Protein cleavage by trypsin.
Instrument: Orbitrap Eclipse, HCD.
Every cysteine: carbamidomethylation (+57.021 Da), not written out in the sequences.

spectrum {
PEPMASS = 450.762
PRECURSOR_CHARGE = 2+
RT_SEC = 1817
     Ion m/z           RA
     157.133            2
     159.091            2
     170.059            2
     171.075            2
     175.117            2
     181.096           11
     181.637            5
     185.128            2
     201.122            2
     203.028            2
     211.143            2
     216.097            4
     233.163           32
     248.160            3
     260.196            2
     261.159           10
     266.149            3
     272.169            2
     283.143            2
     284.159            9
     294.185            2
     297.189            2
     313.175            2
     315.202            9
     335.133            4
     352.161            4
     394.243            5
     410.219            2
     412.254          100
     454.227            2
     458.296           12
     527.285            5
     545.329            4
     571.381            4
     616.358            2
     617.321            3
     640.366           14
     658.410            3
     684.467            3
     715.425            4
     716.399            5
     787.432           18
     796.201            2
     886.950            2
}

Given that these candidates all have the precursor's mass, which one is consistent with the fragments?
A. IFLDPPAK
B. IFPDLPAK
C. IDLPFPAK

A

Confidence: 99%
Peak labels:
201.122: y2-17
233.163: a2
261.159: b2
266.149: internal-PPA
297.189: y3-18
315.202: y3
394.243: y4-18
412.254: y4
527.285: y5
640.366: y6
787.432: y7